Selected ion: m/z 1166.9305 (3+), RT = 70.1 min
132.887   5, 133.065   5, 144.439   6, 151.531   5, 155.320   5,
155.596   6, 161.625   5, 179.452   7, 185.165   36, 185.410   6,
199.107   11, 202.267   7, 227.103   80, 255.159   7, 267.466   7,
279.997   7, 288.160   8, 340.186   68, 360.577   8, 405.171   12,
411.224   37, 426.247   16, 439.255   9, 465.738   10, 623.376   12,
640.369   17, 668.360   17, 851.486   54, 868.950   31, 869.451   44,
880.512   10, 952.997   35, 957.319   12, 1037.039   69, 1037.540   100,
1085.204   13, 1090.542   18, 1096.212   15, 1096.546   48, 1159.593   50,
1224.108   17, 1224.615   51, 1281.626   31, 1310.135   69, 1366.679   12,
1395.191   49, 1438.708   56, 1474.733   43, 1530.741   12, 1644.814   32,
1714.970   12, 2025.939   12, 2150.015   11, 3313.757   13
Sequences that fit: {"LVPELASGLGDEGSTPAPAPATTEISADSAPAPRPR": 0.90}
Mods: none
Monoisotopic mass: 3497.7638 Da
Mass error: +1.7 ppm
Intensity explained: 72%
Backbone bonds with an ion: 14 of 35
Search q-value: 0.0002
Protein match: phosphoenolpyruvate--protein phosphotransferase (THSYN_16765, A0A2K8UBK4)
Position in protein: 243-278
Protein's organism: Candidatus Thiodictyon
Measured neutral mass: 3497.770 Da
Labelled peaks:
y8: 851.486
y8^2: 426.247
y10: 1037.540
y17^2: 868.950
y19^2: 952.997
y21^2: 1037.039
y24^2: 1159.593
y25^2: 1224.108
y26^2: 1281.626
y27^2: 1310.135
y28^2: 1366.679
y29^2: 1395.191
y30^2: 1438.708
y34^3: 1096.212
b4: 439.255
b6: 623.376
b9: 880.512
a2: 185.165
int(TP): 199.107
int(PE): 227.103
int(PEL): 340.186
int(PELA): 411.224
y17^2 M+1: 869.451
y34^3 M+1: 1096.546

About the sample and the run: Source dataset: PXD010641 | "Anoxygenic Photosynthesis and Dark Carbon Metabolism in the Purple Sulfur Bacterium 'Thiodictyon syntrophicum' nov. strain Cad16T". Organism of origin: Candidatus Thiodictyon syntrophicum str. Cad16. Proteins were cut into peptides with trypsin. The measurements used Q Exactive as the mass spectrometer and HCD for fragmentation.